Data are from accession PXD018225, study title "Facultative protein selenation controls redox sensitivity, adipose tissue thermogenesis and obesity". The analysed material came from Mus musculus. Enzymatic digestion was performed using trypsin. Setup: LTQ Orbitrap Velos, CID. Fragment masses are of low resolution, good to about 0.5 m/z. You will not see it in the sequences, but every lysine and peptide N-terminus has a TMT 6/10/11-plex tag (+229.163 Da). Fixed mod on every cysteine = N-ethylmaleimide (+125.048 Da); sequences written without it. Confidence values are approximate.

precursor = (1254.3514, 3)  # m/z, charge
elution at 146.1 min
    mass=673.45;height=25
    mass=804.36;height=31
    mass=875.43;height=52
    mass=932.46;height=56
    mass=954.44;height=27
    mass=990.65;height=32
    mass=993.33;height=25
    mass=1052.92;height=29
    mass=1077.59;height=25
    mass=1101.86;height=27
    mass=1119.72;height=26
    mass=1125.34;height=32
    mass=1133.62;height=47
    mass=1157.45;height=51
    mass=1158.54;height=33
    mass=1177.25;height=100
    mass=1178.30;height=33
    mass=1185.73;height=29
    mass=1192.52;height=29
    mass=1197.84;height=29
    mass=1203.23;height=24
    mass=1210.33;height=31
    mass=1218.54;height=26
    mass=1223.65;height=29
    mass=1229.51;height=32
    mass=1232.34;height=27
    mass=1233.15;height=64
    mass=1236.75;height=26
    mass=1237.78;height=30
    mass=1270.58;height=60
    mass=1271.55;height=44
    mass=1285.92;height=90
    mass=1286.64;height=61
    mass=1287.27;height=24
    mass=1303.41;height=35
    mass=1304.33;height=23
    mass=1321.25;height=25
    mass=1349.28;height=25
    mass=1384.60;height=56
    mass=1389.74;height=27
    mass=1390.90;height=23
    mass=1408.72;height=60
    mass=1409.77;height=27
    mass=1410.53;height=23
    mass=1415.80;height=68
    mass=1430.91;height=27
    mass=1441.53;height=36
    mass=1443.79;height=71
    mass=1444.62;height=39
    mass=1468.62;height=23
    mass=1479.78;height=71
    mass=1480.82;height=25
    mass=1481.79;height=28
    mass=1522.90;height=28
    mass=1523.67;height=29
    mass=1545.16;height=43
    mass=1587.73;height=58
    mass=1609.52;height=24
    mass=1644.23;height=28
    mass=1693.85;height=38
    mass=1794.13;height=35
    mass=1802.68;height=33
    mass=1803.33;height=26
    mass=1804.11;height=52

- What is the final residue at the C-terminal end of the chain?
  That is lysine (K).

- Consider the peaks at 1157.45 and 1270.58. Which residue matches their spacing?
  gap=113.13; residue=leucine or isoleucine (L/I); residue mass=113.08

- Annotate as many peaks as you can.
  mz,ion
1192.52,y8+
1408.72,y10+
1523.67,y11+
990.65,y13++
1133.62,y16++
1197.84,y17++
1443.79,y22++
1479.78,y23++
1545.16,y24++
1609.52,y25++
804.36,b4+
875.43,b5+
932.46,b6+
1157.45,b8+
1270.58,b9+
1119.72,b16++
1177.25,b17++
1349.28,b20++
1384.60,b21++
1441.53,b22++
1522.90,b23++
1587.73,b24++
1644.23,b25++
1693.85,b26++
1158.54,b8+ iso1
1271.55,b9+ iso1
1409.77,y10+ iso1

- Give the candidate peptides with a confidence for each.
  WQEMAGPQIPEGEVVKDSEQALYELVK - 99%

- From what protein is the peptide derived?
  Mesoderm induction early response protein 2 (Mier2, Q3U3N0), residues 249 to 275.